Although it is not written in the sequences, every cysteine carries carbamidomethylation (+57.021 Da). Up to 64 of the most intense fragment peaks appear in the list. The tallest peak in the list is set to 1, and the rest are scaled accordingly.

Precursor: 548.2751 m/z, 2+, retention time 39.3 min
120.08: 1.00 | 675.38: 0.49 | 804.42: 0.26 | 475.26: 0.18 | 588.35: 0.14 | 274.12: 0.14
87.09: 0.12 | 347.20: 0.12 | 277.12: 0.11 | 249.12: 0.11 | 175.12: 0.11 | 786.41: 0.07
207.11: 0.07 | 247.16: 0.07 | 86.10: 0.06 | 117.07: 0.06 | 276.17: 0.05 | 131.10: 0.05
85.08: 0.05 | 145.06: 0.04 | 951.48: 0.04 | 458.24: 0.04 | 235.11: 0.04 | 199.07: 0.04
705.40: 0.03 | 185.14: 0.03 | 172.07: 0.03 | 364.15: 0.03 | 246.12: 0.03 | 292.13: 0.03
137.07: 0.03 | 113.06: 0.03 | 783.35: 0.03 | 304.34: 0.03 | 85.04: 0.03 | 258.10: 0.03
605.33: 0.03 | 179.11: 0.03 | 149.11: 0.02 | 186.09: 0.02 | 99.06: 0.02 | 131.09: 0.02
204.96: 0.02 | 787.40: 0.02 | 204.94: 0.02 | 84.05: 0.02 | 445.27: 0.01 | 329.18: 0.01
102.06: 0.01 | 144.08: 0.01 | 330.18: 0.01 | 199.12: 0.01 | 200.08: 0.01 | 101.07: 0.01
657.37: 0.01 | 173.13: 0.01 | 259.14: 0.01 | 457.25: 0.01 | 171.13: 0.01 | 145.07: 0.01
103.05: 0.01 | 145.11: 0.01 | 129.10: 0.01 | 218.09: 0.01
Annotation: y1 +R (175.12) | y2 +T (276.17) | y3 +A (347.20) | y4 +Q (475.26) | y5 +L (588.35) | y6 +S (675.38) | y7 +E (804.42) | y8 +F (951.48) | b2 +GS (145.06) | b3 +F (292.13) | y2-NH3 (259.14) | y3-NH3 (330.18) | y4-H2O (457.25) | y4-NH3 (458.24) | y6-H2O (657.37) | y6-H2O²⁺ (329.18) | y7-H2O (786.41) | y7-NH3 (787.40) | b3-H2O (274.12) | a2 (117.07) | internal SF-CO (207.11) | internal SF (235.11) | internal FE-CO (249.12) | internal FE (277.12) | internal SFE (364.15) | imm. E-H2O (84.05) | imm. L/I (86.10) | imm. Q (101.07) | imm. E (102.06) | imm. F (120.08)
Best hit: GSFESLQATR - 0.99
Calculated monoisotopic mass: 1094.5356 Da; Precursor mass error: +0.0 ppm; Intensity explained: 78%; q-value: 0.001; From protein: AGAP007041-PA (1270061, Q7QIS4); Location: 341-350; Residues whose order the peaks leave open: G1-S2

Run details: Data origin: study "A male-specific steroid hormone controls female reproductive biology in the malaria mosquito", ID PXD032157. Sample from Anopheles gambiae str. PEST. Proteins were cut into peptides with trypsin. Data were collected with HCD fragmentation on Q Exactive HF.